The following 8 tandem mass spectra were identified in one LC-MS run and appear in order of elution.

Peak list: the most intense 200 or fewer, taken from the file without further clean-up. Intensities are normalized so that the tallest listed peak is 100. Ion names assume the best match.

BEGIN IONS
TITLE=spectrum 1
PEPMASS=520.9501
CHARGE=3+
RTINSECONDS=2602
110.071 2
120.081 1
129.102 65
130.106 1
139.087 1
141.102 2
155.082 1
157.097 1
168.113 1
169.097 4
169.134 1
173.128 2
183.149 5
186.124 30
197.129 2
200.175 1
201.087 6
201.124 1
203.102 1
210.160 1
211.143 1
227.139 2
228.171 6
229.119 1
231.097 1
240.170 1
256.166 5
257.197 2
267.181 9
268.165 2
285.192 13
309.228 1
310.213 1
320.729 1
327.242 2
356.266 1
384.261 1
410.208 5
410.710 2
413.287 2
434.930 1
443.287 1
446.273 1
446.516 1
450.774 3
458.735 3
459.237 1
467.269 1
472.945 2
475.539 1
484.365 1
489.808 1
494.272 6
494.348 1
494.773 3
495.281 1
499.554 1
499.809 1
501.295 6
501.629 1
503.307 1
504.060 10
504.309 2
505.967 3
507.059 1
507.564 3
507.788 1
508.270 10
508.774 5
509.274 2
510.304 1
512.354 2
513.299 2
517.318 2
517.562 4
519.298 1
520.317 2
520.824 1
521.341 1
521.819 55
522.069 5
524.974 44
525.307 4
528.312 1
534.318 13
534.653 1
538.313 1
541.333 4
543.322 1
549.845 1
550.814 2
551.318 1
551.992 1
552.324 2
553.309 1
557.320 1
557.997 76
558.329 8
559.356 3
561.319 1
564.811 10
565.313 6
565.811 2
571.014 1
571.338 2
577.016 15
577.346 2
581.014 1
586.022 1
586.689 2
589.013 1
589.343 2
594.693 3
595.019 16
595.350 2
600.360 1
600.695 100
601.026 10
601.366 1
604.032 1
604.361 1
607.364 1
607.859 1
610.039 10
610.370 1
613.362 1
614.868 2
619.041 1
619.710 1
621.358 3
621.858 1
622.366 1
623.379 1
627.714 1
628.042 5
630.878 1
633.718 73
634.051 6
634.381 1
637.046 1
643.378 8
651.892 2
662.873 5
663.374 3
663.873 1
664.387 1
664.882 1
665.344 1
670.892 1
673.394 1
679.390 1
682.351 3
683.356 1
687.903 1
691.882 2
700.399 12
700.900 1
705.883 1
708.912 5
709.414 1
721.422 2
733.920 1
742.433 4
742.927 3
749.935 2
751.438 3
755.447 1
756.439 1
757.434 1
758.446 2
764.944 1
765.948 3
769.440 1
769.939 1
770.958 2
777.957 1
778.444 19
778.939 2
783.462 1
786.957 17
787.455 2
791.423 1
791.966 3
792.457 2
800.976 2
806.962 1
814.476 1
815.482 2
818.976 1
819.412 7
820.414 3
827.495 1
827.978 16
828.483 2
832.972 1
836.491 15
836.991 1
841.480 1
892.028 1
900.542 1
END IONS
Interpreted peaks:
742.433 y7
553.309 b5
682.351 b6 +E
819.412 b7 +H
410.208 b7++
458.735 b8++ +P
508.270 b9++ +V
564.811 b10++ +L
621.358 b11++ +L
201.087 y2-H2O
120.081 b2-NH3++
662.873 b12-H2O++
110.071 imm H
410.710 b7++ 13C
459.237 b8++ 13C
508.774 b9++ 13C
509.274 b9++ 13C2
565.313 b10++ 13C
565.811 b10++ 13C2
621.858 b11++ 13C
622.366 b11++ 13C2
663.374 b12-H2O++ 13C
663.873 b12-H2O++ 13C2
683.356 b6 13C
820.414 b7 13C
Leading candidate: RVAPEEHPVLLTEA
How sure: fairly high, 90%
Precursor error: -1.5 ppm
Cleavages seen: 7 of 13
Order not fixed by the main ion series: R1-E5, T12-A14
Further peaks fit a co-eluting peptide: GKVKVGVNGFGRIGRLVTRA, charge 4, m/z 521.82; its peaks: b2 186.124, b3 285.192, b4 413.287, y4 446.273, b5 512.354, y5 559.356

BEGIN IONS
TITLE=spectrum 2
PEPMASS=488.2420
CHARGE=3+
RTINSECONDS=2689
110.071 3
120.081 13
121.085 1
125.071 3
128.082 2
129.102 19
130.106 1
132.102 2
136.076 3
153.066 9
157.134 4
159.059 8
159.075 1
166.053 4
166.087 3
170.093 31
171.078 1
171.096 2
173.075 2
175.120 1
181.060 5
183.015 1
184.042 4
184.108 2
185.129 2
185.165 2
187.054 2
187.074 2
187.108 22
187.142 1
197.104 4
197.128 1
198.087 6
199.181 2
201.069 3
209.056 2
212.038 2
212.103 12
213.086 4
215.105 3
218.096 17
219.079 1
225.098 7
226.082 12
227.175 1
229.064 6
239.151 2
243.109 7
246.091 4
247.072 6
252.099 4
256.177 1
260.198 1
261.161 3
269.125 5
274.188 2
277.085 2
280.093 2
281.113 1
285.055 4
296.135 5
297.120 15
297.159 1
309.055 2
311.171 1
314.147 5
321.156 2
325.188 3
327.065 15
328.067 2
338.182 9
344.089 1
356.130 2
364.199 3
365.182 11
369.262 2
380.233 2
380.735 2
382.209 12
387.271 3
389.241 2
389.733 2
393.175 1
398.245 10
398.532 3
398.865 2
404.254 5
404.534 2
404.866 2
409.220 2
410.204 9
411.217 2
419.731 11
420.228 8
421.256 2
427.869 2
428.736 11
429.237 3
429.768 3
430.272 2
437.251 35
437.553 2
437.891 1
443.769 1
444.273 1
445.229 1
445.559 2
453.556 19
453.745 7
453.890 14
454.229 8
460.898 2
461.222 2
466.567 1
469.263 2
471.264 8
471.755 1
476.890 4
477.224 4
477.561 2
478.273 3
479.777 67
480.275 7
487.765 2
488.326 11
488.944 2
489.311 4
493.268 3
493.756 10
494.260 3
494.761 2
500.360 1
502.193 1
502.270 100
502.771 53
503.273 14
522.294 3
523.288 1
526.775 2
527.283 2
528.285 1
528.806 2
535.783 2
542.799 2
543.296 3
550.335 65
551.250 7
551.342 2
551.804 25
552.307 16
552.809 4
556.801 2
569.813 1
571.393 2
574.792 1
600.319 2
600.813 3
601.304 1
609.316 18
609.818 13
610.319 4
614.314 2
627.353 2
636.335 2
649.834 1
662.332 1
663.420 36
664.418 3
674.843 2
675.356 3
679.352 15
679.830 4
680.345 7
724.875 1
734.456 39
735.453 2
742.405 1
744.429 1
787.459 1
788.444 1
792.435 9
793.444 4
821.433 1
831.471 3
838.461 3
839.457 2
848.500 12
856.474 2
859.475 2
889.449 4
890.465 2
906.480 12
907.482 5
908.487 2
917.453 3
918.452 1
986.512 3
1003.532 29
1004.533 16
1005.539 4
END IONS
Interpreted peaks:
166.087 y1 +F
281.113 y2 +D
679.352 y5 +KRN
792.435 y6 +I
906.480 y7 +N
453.745 y7++
1003.532 y8 +P
502.270 y8++
551.804 y9++ +V
609.316 y10++ +D
674.843 y11++ +M
246.091 b2 +NM
662.332 y5-NH3
889.449 y7-NH3
445.229 y7-NH3++
986.512 y8-NH3
493.268 y8-H2O++
493.756 y8-NH3++
542.799 y9-H2O++
543.296 y9-NH3++
229.064 b2-NH3
344.089 b3-NH3
218.096 a2
311.171 int. VPN
325.188 int. PNI
120.081 imm F
121.085 imm F 13C
494.260 y8-NH3++ 13C
494.761 y8-NH3++ 13C2
502.771 y8++ 13C
503.273 y8++ 13C2
552.307 y9++ 13C
552.809 y9++ 13C2
609.818 y10++ 13C
610.319 y10++ 13C2
793.444 y6 13C
907.482 y7 13C
908.487 y7 13C2
1004.533 y8 13C
1005.539 y8 13C2
Leading candidate: NMDVPNIKRNDF
How sure: high, 99%
Precursor error: +0.5 ppm
Cleavages seen: 9 of 11
Order not fixed by the main ion series: K8-N10

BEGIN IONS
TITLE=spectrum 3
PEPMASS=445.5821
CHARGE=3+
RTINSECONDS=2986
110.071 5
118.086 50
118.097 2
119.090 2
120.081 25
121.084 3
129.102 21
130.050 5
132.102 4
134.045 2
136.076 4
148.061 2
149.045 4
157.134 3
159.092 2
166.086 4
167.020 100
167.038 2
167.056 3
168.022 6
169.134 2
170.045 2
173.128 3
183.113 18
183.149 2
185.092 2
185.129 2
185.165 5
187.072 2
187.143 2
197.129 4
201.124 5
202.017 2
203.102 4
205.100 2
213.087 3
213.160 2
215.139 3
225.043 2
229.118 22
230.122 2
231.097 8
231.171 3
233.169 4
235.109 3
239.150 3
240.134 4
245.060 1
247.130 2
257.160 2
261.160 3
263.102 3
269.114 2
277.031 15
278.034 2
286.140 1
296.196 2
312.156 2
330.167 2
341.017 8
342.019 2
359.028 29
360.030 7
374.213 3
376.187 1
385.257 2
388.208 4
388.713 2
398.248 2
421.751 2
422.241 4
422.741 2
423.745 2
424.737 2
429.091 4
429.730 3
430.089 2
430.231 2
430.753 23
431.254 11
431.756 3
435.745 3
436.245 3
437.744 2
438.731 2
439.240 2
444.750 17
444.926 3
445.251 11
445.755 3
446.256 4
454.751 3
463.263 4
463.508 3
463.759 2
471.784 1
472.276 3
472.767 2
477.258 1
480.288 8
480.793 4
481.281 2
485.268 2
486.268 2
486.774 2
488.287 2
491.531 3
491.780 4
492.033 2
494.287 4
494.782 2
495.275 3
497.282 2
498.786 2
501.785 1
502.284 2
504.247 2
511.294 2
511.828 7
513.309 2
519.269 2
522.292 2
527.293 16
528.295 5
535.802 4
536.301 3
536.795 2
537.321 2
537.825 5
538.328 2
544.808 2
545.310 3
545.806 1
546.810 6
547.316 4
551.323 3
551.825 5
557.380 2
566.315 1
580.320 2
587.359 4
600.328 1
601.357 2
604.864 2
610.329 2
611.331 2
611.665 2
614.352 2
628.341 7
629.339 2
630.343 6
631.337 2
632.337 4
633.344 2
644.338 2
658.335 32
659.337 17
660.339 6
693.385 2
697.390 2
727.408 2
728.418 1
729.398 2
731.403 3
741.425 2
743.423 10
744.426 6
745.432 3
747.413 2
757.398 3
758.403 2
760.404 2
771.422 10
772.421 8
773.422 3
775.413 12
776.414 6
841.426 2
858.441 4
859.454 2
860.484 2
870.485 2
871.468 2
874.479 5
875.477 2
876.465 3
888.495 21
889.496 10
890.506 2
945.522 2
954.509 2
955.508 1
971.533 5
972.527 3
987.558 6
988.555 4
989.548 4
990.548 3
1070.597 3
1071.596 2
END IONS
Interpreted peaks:
118.086 y1 +V
247.130 y2 +E
257.160 b2 +KQ
385.257 b3 +K
513.309 b5 +GA
628.341 b6 +D
775.413 b7 +F
388.208 b7++
888.495 b8 +L
987.558 b9 +V
494.287 b9++
544.808 b10++ +T
229.118 y2-H2O
330.167 y3-H2O
239.150 b2-H2O
240.134 b2-NH3
120.081 b2-H2O++
610.329 b6-H2O
757.398 b7-H2O
870.485 b8-H2O
871.468 b8-NH3
435.745 b8-H2O++
436.245 b8-NH3++
1070.597 b10-H2O
535.802 b10-H2O++
600.328 b11-H2O++
747.413 a7
376.187 int. DFL
119.090 y1 13C
230.122 y2-H2O 13C
388.713 b7++ 13C
536.301 b10-H2O++ 13C
545.310 b10++ 13C
629.339 b6 13C
758.403 b7-H2O 13C
776.414 b7 13C
889.496 b8 13C
890.506 b8 13C2
988.555 b9 13C
1071.596 b10-H2O 13C
Leading candidate: KQKGADFLVTEV
How sure: high, 99%
Precursor error: +0.2 ppm
Cleavages seen: 9 of 11
Protein's organism: Homo sapiens
Order not fixed by the main ion series: K1-Q2, G4-A5

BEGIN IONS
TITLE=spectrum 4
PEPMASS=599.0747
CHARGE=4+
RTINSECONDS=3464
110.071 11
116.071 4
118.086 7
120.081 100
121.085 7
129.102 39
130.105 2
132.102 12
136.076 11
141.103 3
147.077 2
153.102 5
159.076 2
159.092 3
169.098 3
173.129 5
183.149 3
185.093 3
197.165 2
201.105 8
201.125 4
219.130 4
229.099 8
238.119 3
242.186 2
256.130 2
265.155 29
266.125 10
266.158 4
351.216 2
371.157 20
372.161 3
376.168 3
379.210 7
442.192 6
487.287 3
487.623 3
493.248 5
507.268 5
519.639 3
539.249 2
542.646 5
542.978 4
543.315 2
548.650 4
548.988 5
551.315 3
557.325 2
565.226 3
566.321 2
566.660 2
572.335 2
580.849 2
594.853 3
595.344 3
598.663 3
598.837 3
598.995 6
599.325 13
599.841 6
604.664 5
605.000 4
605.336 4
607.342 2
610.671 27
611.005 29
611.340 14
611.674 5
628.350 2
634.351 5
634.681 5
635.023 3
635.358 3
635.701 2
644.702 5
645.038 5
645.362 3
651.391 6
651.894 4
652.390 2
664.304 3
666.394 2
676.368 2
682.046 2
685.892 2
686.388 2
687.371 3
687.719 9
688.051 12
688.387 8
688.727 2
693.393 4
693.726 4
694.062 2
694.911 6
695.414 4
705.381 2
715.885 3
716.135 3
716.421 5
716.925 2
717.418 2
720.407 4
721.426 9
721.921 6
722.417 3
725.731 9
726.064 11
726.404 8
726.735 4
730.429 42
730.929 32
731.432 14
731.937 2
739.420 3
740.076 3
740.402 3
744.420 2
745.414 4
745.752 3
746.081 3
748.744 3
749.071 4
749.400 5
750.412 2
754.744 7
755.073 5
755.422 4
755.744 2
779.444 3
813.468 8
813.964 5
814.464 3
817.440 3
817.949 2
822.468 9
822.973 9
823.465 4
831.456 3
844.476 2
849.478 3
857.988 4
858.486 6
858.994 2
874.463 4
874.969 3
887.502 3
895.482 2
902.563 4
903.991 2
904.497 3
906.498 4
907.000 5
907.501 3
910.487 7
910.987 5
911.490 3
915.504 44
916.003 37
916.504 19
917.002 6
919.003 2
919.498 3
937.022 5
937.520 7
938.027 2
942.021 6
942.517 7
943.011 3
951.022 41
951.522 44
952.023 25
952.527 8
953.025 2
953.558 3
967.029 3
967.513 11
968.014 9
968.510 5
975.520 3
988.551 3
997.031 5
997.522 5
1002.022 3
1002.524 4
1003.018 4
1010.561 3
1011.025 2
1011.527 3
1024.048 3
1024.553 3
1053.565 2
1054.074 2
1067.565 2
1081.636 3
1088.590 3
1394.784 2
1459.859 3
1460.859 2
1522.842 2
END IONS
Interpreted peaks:
118.086 y1 +V
265.155 y2 +F
493.248 y4 +PM
266.125 b3 +GAH
379.210 b4 +L
507.268 b5 +Q
594.853 b12++
651.391 b13++ +I
694.911 b14++ +S
1459.859 b15 +A
730.429 b15++
487.287 b15+++
519.639 b16+++ +P
822.468 b17++ +S
548.650 b17+++
857.988 b18++ +A
915.504 b19++ +D
610.671 b19+++
951.022 b20++ +A
634.351 b20+++
721.426 b15-H2O++
813.468 b17-H2O++
849.478 b18-NH3++
906.498 b19-H2O++
942.021 b20-H2O++
351.216 a4
141.103 int. AP-CO
159.076 int. SA
169.098 int. AP
173.129 int. IS-CO
185.093 int. PS
201.105 int. PM-CO
201.125 int. IS
229.099 int. PM
238.119 int. SAP-H2O
256.130 int. SAP
371.157 int. PSAD
376.168 int. PMF
442.192 int. PSADA
539.249 int. PSADAP
110.071 imm H
120.081 imm F
121.085 imm F 13C
266.158 y2 13C
372.161 int. PSAD 13C
487.623 b15+++ 13C
548.988 b17+++ 13C
611.005 b19+++ 13C
611.340 b19+++ 13C2
611.674 b19+++ 13C3
634.681 b20+++ 13C
651.894 b13++ 13C
652.390 b13++ 13C2
695.414 b14++ 13C
730.929 b15++ 13C
731.432 b15++ 13C2
731.937 b15++ 13C3
813.964 b17-H2O++ 13C
814.464 b17-H2O++ 13C2
822.973 b17++ 13C
858.486 b18++ 13C
858.994 b18++ 13C2
907.000 b19-H2O++ 13C
907.501 b19-H2O++ 13C2
916.003 b19++ 13C
916.504 b19++ 13C2
917.002 b19++ 13C3
942.517 b20-H2O++ 13C
943.011 b20-H2O++ 13C2
951.522 b20++ 13C
952.023 b20++ 13C2
952.527 b20++ 13C3
1460.859 b15 13C
Leading candidate: GAHLQGGAKRVIISAPSADAPMFV
How sure: high, 99%
Precursor error: +0.5 ppm
Cleavages seen: 14 of 23
Protein's organism: Homo sapiens
Order not fixed by the main ion series: G1-H3, G6-I12, P21-M22

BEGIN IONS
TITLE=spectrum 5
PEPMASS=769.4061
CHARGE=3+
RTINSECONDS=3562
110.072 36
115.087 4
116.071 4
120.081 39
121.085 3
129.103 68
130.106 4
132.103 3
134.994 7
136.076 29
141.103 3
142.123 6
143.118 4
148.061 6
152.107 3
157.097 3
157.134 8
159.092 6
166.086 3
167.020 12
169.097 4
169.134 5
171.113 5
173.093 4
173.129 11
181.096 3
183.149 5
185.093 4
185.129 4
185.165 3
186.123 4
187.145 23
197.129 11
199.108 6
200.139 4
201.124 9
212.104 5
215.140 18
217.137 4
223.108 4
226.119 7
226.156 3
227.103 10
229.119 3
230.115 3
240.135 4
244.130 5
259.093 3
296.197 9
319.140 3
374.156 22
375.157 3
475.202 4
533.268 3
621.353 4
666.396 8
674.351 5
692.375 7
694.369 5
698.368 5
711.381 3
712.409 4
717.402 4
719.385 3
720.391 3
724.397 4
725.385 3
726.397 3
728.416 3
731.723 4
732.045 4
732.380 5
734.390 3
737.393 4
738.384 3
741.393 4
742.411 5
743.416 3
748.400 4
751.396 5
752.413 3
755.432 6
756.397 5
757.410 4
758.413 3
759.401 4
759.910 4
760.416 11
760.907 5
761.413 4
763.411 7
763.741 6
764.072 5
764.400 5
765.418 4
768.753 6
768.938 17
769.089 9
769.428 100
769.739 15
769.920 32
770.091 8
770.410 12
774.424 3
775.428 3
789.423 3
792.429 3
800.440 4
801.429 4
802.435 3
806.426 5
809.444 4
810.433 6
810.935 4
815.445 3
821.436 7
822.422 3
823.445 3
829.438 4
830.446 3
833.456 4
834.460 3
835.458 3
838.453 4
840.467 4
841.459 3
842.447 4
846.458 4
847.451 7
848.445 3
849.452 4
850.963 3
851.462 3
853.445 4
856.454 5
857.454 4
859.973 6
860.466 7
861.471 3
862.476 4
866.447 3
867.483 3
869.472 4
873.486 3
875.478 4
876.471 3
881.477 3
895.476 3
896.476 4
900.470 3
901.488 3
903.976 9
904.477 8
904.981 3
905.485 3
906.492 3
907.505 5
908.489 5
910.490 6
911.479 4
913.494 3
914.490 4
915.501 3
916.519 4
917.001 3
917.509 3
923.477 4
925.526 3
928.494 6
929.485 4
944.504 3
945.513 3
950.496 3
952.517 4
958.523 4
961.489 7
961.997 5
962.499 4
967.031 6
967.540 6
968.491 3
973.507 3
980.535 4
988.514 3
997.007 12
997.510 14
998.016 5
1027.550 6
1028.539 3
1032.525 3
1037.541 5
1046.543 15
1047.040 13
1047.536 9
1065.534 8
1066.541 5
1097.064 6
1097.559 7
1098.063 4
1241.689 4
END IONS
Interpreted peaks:
148.061 y1 +E
374.156 y3 +PE
475.202 y4 +T
1065.534 y9
533.268 y9++
903.976 y15++
961.489 y16++ +D
997.007 y17++ +A
1046.543 y18++ +V
1097.064 y19++ +T
215.140 b2 +LT
1241.689 b11
621.353 b11++
967.031 b17++
259.093 y2-H2O
1037.541 y18-H2O++
197.129 b2-H2O
296.197 b3-H2O
907.505 b16-H2O++
958.523 b17-NH3++
187.145 a2
763.411 precursor-H2O+++
692.375 int. PFFKAT
120.081 imm F
121.085 imm F 13C
375.157 y3 13C
763.741 precursor-H2O+++ 13C
764.072 precursor-H2O+++ 13C2
764.400 precursor-H2O+++ 13C3
904.477 y15++ 13C
904.981 y15++ 13C2
905.485 y15++ 13C3
961.997 y16++ 13C
962.499 y16++ 13C2
967.540 b17++ 13C
997.510 y17++ 13C
998.016 y17++ 13C2
1047.040 y18++ 13C
1047.536 y18++ 13C2
1066.541 y9 13C
1097.559 y19++ 13C
1098.063 y19++ 13C2
Leading candidate: LTVADIRKQSEPFFKATPEE
How sure: fairly high, 90%
Precursor error: +0.5 ppm
Cleavages seen: 9 of 19
Protein's organism: Homo sapiens
Order not fixed by the main ion series: I6-E11, P12-A16, P18-E19

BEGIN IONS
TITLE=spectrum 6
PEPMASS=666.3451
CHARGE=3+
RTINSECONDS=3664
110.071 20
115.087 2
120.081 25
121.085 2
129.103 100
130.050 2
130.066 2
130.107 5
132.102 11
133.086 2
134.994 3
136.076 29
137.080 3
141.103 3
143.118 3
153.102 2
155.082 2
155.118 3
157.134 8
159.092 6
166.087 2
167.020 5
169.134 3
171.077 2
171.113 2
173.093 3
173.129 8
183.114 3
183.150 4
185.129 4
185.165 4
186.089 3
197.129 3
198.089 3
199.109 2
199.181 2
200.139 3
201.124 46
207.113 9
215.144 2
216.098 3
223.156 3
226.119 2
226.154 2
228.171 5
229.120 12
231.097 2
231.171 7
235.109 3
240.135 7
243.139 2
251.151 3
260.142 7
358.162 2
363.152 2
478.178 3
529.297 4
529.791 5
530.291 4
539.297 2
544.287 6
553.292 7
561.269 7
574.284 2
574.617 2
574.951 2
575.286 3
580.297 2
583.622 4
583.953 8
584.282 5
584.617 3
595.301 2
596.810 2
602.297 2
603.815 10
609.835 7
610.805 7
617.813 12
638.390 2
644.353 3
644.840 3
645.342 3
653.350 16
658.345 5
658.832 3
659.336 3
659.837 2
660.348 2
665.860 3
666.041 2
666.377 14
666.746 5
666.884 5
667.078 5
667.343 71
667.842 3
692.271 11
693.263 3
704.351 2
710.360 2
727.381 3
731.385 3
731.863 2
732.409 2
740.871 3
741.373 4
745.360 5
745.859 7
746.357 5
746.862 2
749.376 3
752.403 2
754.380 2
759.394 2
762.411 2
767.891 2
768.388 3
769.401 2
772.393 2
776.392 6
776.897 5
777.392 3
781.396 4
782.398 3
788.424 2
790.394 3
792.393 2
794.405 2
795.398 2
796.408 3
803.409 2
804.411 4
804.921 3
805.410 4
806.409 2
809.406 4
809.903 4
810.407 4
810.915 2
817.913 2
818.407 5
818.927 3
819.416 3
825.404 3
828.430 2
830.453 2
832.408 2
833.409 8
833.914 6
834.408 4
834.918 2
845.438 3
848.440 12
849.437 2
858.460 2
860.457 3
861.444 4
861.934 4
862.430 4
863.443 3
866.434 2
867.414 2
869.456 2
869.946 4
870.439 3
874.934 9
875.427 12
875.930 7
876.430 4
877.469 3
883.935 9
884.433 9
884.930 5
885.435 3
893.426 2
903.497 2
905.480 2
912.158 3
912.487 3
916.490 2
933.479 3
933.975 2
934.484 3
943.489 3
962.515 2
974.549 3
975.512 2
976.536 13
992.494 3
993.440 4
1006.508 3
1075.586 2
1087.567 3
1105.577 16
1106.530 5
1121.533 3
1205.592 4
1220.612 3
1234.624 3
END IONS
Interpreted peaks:
132.102 y1 +L
231.171 y2 +V
869.456 y15++
260.142 b2 +MK
363.152 b3 +C
478.178 b4 +D
692.271 b6 +VD
740.871 b12++
776.392 b13++ +A
833.409 b14++ +N
883.935 b15++ +T
933.479 b16++ +V
860.457 y15-H2O++
731.863 b12-H2O++
874.934 b15-H2O++
875.427 b15-NH3++
660.348 precursor-H2O+++
136.076 imm Y
137.080 imm Y 13C
741.373 b12++ 13C
776.897 b13++ 13C
777.392 b13++ 13C2
833.914 b14++ 13C
875.930 b15-NH3++ 13C
876.430 b15-NH3++ 13C2
884.433 b15++ 13C
884.930 b15++ 13C2
885.435 b15++ 13C3
933.975 b16++ 13C
934.484 b16++ 13C2
Leading candidate: MKCDVDIRKDLYANTVL
How sure: high, 99%
Precursor error: +0.7 ppm
Cleavages seen: 9 of 16
Order not fixed by the main ion series: M1-K2, V5-D6, I7-Y12

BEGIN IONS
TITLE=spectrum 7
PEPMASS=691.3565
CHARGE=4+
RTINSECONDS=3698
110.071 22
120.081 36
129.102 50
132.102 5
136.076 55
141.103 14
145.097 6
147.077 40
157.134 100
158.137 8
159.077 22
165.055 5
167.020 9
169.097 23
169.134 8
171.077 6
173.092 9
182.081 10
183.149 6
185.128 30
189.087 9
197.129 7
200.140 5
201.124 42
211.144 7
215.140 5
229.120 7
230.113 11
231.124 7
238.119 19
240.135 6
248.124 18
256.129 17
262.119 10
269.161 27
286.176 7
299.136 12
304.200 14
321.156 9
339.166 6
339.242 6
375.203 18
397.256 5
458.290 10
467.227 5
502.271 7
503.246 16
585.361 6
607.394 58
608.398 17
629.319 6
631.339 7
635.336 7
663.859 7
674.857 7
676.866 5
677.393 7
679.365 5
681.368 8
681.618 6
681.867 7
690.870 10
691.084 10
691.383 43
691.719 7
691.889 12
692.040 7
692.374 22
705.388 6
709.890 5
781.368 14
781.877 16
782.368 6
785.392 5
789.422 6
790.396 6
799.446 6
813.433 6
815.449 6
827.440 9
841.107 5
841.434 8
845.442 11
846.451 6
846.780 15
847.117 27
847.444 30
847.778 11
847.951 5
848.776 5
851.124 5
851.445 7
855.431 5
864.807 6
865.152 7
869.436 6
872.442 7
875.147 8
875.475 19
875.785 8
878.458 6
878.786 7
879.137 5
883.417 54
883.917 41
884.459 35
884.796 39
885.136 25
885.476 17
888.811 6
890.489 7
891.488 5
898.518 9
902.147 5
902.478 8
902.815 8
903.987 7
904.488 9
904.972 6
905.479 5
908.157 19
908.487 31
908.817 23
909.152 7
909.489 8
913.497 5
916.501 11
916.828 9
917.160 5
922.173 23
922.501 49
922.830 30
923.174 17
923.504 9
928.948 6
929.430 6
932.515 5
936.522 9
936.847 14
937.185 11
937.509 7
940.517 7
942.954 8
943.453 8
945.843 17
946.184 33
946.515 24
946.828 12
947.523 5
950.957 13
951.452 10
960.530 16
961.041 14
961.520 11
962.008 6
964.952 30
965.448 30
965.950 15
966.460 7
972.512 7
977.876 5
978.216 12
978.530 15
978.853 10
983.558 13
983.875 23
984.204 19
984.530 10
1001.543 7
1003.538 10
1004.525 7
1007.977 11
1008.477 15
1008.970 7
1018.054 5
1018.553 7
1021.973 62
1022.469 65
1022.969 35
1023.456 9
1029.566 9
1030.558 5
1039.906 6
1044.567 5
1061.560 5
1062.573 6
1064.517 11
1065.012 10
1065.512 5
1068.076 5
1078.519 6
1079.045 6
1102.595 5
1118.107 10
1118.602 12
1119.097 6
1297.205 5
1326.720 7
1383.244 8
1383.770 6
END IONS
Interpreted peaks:
132.102 y1 +L
269.161 y2 +H
397.256 y3 +K
607.394 y5 +PL
304.200 y5++
781.368 b14++
883.417 b16++ +FG
964.952 b17++ +Y
1021.973 b18++ +N
1078.519 b19++ +I
159.077 a2
339.242 int. PLK
110.071 imm H
120.081 imm F
136.076 imm Y
608.398 y5 13C
781.877 b14++ 13C
883.917 b16++ 13C
965.448 b17++ 13C
965.950 b17++ 13C2
1022.469 b18++ 13C
1022.969 b18++ 13C2
Leading candidate: ADIAREEASNFRSNFGYNIPLKHL
How sure: fairly high, 90%
Precursor error: +1.2 ppm
Cleavages seen: 8 of 23
Protein's organism: Homo sapiens
Order not fixed by the main ion series: A1-N14, F15-G16, P20-L21

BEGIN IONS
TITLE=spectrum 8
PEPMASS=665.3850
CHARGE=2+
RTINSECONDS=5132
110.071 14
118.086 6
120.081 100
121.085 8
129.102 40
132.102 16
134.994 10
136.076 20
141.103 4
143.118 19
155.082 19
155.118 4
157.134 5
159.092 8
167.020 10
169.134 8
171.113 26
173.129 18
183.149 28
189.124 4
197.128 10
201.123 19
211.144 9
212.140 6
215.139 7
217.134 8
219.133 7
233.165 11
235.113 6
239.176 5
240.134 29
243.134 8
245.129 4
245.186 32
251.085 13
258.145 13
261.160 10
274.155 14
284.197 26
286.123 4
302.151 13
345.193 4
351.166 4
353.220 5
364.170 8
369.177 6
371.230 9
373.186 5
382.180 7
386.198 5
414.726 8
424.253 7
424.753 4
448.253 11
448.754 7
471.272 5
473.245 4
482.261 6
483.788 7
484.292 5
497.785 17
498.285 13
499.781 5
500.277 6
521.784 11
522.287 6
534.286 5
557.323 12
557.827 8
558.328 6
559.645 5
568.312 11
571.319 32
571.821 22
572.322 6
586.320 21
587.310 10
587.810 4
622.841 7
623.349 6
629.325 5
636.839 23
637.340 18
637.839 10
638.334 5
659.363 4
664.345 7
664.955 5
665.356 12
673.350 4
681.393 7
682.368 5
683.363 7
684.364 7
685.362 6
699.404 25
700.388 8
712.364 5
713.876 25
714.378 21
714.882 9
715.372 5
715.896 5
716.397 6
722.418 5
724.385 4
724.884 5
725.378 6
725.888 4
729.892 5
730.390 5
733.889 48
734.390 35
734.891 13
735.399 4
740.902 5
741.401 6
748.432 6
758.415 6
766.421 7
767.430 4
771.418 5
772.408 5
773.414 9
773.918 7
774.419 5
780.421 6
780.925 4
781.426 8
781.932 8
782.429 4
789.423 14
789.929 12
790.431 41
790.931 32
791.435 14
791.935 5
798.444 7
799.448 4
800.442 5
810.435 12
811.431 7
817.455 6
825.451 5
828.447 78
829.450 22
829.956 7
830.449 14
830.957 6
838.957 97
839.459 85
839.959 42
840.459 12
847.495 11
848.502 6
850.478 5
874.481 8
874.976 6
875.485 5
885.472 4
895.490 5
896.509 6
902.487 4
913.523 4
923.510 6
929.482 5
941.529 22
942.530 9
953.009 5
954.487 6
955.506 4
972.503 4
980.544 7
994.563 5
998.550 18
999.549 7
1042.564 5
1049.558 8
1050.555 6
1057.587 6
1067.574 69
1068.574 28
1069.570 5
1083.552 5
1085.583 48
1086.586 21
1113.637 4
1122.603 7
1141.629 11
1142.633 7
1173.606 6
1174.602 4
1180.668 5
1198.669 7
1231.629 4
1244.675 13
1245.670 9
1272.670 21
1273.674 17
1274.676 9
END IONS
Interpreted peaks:
132.102 y1 +L
245.186 y2 +L
258.145 b2 +KE
586.320 b5 +QSI
699.404 b6 +L
828.447 b7 +E
414.726 b7++
941.529 b8 +L
471.272 b8++
998.550 b9 +G
499.781 b9++
1085.583 b10 +S
1198.669 b11 +L
371.230 y4-H2O
240.134 b2-H2O
369.177 b3-NH3
568.312 b5-H2O
681.393 b6-H2O
810.435 b7-H2O
980.544 b9-H2O
1067.574 b10-H2O
534.286 b10-H2O++
1180.668 b11-H2O
558.328 a5
1057.587 a10
811.431 b7-H2O 13C
829.450 b7 13C
830.449 b7 13C2
942.530 b8 13C
999.549 b9 13C
1068.574 b10-H2O 13C
1069.570 b10-H2O 13C2
1086.586 b10 13C
Leading candidate: KEQSILELGSLL
How sure: high, 99%
Precursor error: +0.2 ppm
Cleavages seen: 8 of 11
Protein's organism: Homo sapiens
Order not fixed by the main ion series: K1-E2, Q3-I5

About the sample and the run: Species in the dataset: Escherichia coli and Homo sapiens. Sample conditions: strain: A549; material: cells. No enzymatic digestion preceded the measurement of these peptides. Mass spectrometer: Orbitrap Exploris 480. Fragmentation method: HCD.